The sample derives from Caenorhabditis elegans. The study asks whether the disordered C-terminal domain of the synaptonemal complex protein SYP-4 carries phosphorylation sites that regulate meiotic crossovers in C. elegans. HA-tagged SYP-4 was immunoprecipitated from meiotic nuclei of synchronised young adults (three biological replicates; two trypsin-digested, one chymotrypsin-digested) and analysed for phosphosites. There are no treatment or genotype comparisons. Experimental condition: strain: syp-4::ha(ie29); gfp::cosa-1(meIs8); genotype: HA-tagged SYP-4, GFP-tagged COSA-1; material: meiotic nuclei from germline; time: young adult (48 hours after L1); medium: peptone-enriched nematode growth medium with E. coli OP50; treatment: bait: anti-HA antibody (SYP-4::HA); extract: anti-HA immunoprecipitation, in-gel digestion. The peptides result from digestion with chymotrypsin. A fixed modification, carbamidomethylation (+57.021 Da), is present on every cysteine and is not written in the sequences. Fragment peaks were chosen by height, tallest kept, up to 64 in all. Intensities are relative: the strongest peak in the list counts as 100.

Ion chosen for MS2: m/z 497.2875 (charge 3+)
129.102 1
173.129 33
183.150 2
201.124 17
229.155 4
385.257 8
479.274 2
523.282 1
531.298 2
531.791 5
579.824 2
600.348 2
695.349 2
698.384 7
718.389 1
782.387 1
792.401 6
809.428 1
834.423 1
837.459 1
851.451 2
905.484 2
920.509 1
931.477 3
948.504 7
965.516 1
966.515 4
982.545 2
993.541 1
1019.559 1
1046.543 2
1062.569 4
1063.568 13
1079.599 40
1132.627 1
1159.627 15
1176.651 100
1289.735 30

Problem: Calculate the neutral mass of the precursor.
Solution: The neutral mass is 1488.841 Da, from (m/z − 1.00728) × 3.

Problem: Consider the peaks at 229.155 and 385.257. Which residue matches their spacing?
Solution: Measured gap 156.102 versus residue mass 156.101: a match to arginine (R).

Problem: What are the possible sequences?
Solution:
* SIIPPQRPTDRPL (very high, 99%)

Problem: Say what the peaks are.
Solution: y10 at 1176.651 | y9 at 1079.599 | a2 at 173.129 | y11 at 1289.735 | b2 at 201.124 | y10-NH3 at 1159.627 | y3 at 385.257 | y6 at 698.384 | y9-NH3 2+ at 531.791 | y2 at 229.155 | y9-NH3 at 1062.569 | y10-H2O 2+ at 579.824 | internal-PQRPTD at 695.349 | y8 at 982.545 | y9-H2O 2+ at 531.298 | internal-PPQR at 479.274 | y7-NH3 at 837.459 | y8-NH3 at 965.516

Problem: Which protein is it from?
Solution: Elongation factor 1-alpha (eef-1A.1, P53013), residues 234 to 246.

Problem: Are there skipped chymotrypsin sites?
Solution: No site was missed.

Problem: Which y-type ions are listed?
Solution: y2, y3, y6, y8, y9, y10 and y11.

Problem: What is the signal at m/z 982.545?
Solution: m/z 982.545 is assigned as y8, that is, the last 8 residues (QRPTDRPL), charge 1+.